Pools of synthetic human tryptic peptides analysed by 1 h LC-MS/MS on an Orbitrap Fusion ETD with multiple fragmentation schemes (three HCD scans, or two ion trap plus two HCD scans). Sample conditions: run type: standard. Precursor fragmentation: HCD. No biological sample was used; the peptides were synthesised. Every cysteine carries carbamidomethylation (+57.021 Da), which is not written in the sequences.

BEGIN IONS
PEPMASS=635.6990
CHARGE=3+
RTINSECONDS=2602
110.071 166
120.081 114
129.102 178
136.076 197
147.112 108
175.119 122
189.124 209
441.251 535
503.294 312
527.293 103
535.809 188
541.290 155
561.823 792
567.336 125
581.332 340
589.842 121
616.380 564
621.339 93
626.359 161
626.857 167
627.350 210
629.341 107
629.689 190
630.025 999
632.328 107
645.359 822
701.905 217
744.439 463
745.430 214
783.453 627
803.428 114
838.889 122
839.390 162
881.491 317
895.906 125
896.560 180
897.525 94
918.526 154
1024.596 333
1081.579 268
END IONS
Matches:
1. VLRLWDIQHQLSIQR [confident, 99%]
PTMs: none
Elemental formula: C86H141N27O22
Theoretical neutral mass: 1904.0744 Da
Precursor error: +0.4 ppm
Observed mass: 1904.075 Da
Residues the ladder does not order: V1-D6, I7-Q8, S12-Q14
Labelled peaks:
630.025,p-NH3 3+
645.359,b(10) 2+
561.823,y(9) 2+
783.453,b(6)
616.380,y(5)
441.251,y(7) 2+
744.439,y(6)
581.332,b(9) 2+
1024.596,b(8)
881.491,y(7)
503.294,y(4)
701.905,b(11) 2+
629.689,p-H2O 3+
110.071,imm(H)
175.119,y(1)